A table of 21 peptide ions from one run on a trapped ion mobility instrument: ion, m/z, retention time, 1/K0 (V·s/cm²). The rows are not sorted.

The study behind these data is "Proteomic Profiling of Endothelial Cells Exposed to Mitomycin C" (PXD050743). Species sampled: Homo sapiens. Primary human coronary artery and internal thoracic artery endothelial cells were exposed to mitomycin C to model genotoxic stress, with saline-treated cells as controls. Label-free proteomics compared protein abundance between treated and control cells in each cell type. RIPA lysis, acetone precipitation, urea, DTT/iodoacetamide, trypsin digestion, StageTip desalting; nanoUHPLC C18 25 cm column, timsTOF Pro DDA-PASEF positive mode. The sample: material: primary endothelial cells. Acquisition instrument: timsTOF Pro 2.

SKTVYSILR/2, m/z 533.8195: 21.1 min, 1/K0 0.889
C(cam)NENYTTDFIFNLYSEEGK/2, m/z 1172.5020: 55.9 min, 1/K0 1.249
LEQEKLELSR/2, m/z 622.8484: 15.7 min, 1/K0 0.932
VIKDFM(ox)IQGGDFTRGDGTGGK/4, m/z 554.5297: 26.0 min, 1/K0 0.864
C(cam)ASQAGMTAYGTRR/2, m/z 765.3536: 9.1 min, 1/K0 1.048
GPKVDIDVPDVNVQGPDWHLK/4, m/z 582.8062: 44.8 min, 1/K0 0.866
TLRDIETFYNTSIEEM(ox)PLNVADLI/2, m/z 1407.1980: 61.7 min, 1/K0 1.360
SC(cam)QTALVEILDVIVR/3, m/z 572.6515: 63.5 min, 1/K0 0.848
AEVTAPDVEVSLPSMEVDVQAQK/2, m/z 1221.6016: 50.3 min, 1/K0 1.248
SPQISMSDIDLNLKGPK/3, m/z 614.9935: 40.8 min, 1/K0 0.870
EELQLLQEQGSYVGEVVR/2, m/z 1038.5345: 47.5 min, 1/K0 1.158
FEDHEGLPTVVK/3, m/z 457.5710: 23.4 min, 1/K0 0.788
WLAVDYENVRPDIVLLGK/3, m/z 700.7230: 55.8 min, 1/K0 0.922
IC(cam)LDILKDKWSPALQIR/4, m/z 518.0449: 52.1 min, 1/K0 0.835
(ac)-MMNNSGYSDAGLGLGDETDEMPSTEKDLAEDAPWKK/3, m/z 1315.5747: 50.7 min, 1/K0 1.174
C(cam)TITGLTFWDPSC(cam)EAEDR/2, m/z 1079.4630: 51.5 min, 1/K0 1.172
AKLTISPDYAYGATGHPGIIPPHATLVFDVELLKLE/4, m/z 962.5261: 59.8 min, 1/K0 1.107
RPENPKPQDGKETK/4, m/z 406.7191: 5.2 min, 1/K0 0.756
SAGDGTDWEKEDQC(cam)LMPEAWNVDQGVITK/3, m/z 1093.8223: 50.1 min, 1/K0 1.056
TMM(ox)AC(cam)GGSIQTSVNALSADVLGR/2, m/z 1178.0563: 52.2 min, 1/K0 1.247
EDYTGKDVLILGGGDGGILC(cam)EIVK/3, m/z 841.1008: 57.7 min, 1/K0 1.101